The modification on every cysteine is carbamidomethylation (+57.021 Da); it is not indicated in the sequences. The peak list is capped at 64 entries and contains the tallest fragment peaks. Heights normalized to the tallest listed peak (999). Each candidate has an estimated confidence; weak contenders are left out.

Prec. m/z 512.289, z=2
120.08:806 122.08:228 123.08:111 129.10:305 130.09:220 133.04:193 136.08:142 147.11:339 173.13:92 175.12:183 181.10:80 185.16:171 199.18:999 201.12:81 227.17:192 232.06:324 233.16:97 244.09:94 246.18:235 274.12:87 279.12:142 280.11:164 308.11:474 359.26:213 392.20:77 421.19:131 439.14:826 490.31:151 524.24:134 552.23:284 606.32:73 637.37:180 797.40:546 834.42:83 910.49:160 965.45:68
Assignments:
mz,ion
120.08,immonium F
129.10,y1-H2O
130.09,y1-NH3
133.04,immonium C(cam)
147.11,y1
199.18,a2
227.17,b2
246.18,y2
274.12,internal LC
279.12,internal FM
280.11,internal CF-CO
308.11,internal CF
359.26,y3
421.19,internal LCF
439.14,internal CFM
490.31,y4
637.37,y5
797.40,y6
910.49,y7
Peptide: LLCFMIVK [near certain]
PTMs: only the fixed ones
Theoretical neutral mass: 1022.5657 Da
Share of listed intensity explained: 73%
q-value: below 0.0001

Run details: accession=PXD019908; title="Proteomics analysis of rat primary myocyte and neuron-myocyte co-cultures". The sample is from Rattus norvegicus. Protein cleavage by trypsin. Acquired on Q Exactive.